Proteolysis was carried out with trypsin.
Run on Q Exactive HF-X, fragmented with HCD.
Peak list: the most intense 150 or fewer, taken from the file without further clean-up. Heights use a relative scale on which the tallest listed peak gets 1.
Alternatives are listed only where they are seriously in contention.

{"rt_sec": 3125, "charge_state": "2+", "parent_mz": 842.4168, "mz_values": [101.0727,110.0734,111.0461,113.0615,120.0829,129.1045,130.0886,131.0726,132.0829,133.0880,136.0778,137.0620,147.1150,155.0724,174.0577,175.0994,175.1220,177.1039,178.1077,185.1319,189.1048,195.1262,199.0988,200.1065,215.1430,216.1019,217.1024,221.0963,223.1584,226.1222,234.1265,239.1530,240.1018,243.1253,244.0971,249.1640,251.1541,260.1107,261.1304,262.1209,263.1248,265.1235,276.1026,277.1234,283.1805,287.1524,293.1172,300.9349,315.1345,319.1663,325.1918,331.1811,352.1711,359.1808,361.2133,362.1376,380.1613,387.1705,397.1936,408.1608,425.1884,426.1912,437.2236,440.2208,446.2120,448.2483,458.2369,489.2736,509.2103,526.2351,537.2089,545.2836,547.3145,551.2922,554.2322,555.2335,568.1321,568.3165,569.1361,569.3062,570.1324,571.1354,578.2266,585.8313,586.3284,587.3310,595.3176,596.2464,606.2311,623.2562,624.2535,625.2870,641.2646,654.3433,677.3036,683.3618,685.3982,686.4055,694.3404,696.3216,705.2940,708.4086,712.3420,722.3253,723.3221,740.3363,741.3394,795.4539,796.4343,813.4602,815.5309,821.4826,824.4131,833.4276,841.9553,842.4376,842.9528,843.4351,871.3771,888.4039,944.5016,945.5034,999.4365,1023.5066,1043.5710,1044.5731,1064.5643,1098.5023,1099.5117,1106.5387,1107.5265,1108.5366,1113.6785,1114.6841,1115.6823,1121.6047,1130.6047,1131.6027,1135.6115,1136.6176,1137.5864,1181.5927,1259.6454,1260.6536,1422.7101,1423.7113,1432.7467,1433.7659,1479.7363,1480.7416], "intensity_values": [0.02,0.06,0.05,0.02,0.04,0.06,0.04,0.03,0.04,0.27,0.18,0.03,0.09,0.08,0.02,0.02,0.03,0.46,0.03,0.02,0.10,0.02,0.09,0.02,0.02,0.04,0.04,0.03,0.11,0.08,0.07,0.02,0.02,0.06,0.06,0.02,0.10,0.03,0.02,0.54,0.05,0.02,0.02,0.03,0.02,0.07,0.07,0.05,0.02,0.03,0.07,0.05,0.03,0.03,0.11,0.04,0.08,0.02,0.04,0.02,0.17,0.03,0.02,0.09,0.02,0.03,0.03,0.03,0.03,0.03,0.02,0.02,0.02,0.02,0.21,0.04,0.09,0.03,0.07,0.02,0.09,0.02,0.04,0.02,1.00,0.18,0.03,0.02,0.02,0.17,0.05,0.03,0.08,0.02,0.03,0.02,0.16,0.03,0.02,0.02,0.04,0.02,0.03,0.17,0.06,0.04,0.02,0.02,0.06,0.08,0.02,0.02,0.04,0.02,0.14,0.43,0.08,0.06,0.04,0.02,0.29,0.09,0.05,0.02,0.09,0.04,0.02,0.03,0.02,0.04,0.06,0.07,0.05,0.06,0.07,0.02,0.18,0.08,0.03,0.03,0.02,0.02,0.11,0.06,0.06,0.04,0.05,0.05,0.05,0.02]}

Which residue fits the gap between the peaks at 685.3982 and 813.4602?
The gap equals 128.0620 and corresponds to glutamine (Q), which has a residue mass of 128.0586.

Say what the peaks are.
| m/z | ion |
|---|---|
| 101.0727 | immonium Q |
| 120.0829 | immonium F |
| 129.1045 | y1-H2O |
| 130.0886 | y1-NH3 |
| 136.0778 | immonium Y |
| 147.1150 | y1 |
| 177.1039 | a1 |
| 178.1077 | a1+i |
| 221.0963 | internal GY |
| 226.1222 | internal PQ |
| 234.1265 | a2 |
| 260.1107 | internal MQ |
| 262.1209 | b2 |
| 263.1248 | b2+i |
| 265.1235 | internal YE-CO |
| 293.1172 | internal YE |
| 325.1918 | internal QVP |
| 359.1808 | internal VMQ |
| 361.2133 | y3 |
| 397.1936 | a3 |
| 425.1884 | b3 |
| 426.1912 | b3+i |
| 440.2208 | internal PQVD |
| 446.2120 | internal SVMQ |
| 489.2736 | y4 |
| 526.2351 | a4 |
| 554.2322 | b4 |
| 555.2335 | b4+i |
| 568.3165 | y5-H2O |
| 569.3062 | y5-NH3 |
| 586.3284 | y5 |
| 587.3310 | y5+i |
| 623.2562 | b5-H2O |
| 641.2646 | b5 |
| 685.3982 | y6 |
| 686.4055 | y6+i |
| 712.3420 | a6 |
| 722.3253 | b6-H2O |
| 723.3221 | b6-H2O+i |
| 740.3363 | b6 |
| 741.3394 | b6+i |
| 795.4539 | y7-H2O |
| 796.4343 | y7-NH3 |
| 813.4602 | y7 |
| 871.3771 | b7 |
| 944.5016 | y8 |
| 945.5034 | y8+i |
| 999.4365 | b8 |
| 1043.5710 | y9 |
| 1044.5731 | y9+i |
| 1098.5023 | b9 |
| 1099.5117 | b9+i |
| 1130.6047 | y10 |
| 1131.6027 | y10+i |
| 1259.6454 | y11 |
| 1260.6536 | y11+i |
| 1422.7101 | y12 |
| 1423.7113 | y12+i |
| 1479.7363 | y13 |
| 1480.7416 | y13+i |

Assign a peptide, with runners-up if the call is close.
{"[+57.0215]-FGYESVMQVPQVDK": "85%"}